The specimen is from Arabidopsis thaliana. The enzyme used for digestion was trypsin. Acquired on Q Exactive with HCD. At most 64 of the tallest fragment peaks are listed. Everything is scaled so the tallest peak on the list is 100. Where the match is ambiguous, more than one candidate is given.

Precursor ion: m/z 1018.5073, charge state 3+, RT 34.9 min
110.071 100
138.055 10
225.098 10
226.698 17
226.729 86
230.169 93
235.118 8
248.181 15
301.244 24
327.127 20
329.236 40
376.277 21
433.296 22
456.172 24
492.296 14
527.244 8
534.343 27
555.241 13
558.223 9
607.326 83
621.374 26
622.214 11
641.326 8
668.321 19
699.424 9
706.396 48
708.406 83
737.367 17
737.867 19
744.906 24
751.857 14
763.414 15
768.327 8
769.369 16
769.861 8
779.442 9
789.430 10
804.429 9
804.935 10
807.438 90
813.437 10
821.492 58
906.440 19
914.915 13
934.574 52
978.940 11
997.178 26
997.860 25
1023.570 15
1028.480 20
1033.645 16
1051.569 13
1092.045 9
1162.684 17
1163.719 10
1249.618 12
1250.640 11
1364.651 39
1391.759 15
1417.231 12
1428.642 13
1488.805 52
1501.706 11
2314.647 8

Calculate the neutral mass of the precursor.
3052.500 Da. Working: subtract the proton mass 1.00728 from the m/z, then multiply by 3.

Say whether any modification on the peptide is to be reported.
Yes, the peptide is modified: a TMT 6/10/11-plex tag on the N-terminus, oxidation on M8 and a TMT 6/10/11-plex tag on K24.

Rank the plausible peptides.
[TMT6plex]-VYDVTPFM[Oxidation]DDHPGGDEVLLSSTGK[TMT6plex]
Conf.: 0.99

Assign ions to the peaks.
imm. H at 110.071 | cleaved tag at 230.169 | b5 at 807.438 | b3 at 607.326 | y5 at 708.406 | y6 at 821.492 | y13 at 1488.805 | y7 at 934.574 | b4 at 706.396 | b1 at 329.236 | b10-CH4SO at 1364.651 | y3 at 534.343 | y4 at 621.374 | precursor-CH4SO^3+ at 997.178 | y13^2+ at 744.906 | int(PGGDE) at 456.172 | a1 at 301.244 | y2 at 433.296 | y1 at 376.277 | int(PGGD) at 327.127 | y9 at 1162.684 | y8 at 1033.645 | a7 at 1023.570 | y12 at 1391.759 | b2 at 492.296 | b7 at 1051.569 | b10 at 1428.642 | int(PGGDEV) at 555.241 | b9-CH4SO at 1249.618 | int(PFM[Oxidation]DD) at 622.214 | b11-CH4SO at 1501.706 | b9-CH4SO isotope at 1250.640 | y14-H2O^2+ isotope at 804.935 | b5-H2O at 789.430 | y14^2+ at 813.437 | y14-H2O^2+ at 804.429 | a5 at 779.442 | int(HP) at 235.118

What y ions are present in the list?
y1, y2, y3, y4, y5, y6, y7, y8, y9, y12, y13 and y14.

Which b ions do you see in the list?
b1, b2, b3, b4, b5, b7 and b10.